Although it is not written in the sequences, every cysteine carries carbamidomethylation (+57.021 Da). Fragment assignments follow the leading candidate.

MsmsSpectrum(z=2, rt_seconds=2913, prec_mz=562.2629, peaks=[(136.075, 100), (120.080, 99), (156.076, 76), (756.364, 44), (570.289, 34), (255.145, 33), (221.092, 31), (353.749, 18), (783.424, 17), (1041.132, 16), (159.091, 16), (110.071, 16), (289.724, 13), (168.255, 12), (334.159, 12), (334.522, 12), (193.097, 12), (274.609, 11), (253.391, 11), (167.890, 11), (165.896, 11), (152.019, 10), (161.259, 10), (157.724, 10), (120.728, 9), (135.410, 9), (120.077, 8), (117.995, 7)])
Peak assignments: 156.076 [y1 +H], 255.145 [y2 +V], 570.289 [y5 +DSL], 756.364 [y6 +W], 221.092 [b2 +YG], 193.097 [a2], 110.071 [imm H], 120.080 [imm F], 136.075 [imm Y], 159.091 [imm W]
Rank 1: YGFWDSLVH, secure
Mods: none
Elemental formula: C55H70N12O14
Monoisotopic mass: 1122.5134 Da
Error: -2.0 ppm
Matched intensity: 69%
Bond coverage: 5 of 8
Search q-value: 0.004
Protein's organism: Flavobacterium johnsoniae
Specificity: one end was not made by the enzyme
Residues whose order the peaks leave open: Y1-G2, D5-L7

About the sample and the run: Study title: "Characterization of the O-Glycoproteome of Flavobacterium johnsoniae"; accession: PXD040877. The material is from Flavobacterium johnsoniae UW101. Experimental condition: strain: UW101; extract: SDS-PAGE gel bands, trypsin digest. The proteins had been digested by trypsin. Acquisition was done on Orbitrap Fusion Lumos.